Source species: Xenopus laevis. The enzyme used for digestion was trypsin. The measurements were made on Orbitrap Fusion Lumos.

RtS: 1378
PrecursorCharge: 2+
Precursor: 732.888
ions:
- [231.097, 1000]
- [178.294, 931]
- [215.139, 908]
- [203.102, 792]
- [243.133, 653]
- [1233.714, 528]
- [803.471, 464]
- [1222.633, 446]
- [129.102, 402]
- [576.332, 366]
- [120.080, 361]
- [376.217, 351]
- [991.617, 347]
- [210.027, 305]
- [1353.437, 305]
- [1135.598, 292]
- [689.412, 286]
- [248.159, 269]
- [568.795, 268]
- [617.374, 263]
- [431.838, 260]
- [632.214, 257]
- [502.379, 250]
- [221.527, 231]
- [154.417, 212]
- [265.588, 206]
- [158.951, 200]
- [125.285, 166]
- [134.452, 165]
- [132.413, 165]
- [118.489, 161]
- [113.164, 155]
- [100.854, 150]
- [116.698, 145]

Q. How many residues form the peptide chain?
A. 13 residues in total.

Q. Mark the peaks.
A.
mz,ion
248.159,y2
376.217,y3
576.332,y5
689.412,y6
1135.598,y10
1222.633,y11
243.133,b2
129.102,y1-H2O
215.139,a2
120.080,immonium F

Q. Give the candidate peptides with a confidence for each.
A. LESGFQNLSIQTK - 0.99

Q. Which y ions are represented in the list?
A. y2, y3, y5, y6, y10 and y11.